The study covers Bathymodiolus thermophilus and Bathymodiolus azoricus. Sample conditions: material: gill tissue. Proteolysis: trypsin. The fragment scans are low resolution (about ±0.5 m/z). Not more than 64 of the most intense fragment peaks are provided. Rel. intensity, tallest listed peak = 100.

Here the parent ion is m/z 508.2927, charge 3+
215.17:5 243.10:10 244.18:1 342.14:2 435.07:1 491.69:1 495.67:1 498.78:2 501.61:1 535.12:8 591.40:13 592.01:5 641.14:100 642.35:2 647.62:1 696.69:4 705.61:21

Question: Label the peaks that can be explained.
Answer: 535.12 is y9²⁺, 591.40 is y10²⁺ +L, 641.14 is y11²⁺ +V, 243.10 is b2 +IE, 696.69 is y12-H2O²⁺, 215.17 is a2, 705.61 is y12²⁺ or y6

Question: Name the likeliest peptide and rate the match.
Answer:
  IEVLSLYFGRPTK: almost certain

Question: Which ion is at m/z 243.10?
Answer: The m/z 243.10 peak is b2, meaning the first 2 residues (IE), charge 1+.

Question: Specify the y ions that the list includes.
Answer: y9, y10 and y11.

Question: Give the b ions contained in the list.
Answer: b2.

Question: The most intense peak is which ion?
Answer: The signal at m/z 641.14 is annotated y11²⁺: the last 11 residues (VLSLYFGRPTK), charge 2+.